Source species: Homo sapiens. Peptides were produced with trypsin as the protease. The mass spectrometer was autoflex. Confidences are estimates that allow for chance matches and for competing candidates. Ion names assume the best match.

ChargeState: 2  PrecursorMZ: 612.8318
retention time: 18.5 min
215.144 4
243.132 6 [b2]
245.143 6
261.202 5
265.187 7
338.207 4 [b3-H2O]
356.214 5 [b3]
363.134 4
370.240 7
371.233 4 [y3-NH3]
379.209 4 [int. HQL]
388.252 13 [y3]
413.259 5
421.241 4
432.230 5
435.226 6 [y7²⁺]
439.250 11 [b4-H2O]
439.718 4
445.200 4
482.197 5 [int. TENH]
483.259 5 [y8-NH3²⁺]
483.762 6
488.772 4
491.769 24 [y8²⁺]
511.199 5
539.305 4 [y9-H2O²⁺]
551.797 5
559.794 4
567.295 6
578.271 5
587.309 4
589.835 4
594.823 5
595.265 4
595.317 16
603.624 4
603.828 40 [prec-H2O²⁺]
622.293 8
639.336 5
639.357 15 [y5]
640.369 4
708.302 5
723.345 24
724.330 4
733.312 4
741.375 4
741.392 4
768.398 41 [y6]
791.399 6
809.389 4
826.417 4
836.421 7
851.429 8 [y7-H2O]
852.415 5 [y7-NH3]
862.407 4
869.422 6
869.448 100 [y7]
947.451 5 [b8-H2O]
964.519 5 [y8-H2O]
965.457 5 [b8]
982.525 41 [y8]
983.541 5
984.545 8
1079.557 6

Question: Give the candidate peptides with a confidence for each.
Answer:
  ELLTENHQLK, probability 0.99

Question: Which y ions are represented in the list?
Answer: y3, y5, y6, y7 and y8.

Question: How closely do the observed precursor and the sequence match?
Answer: Expected m/z 612.8328; deviation -1.6 ppm.

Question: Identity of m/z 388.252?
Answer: The peak at m/z 388.252 belongs to y3, i.e. the last 3 residues (QLK), charge 1+.

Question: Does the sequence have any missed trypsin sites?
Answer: There are none.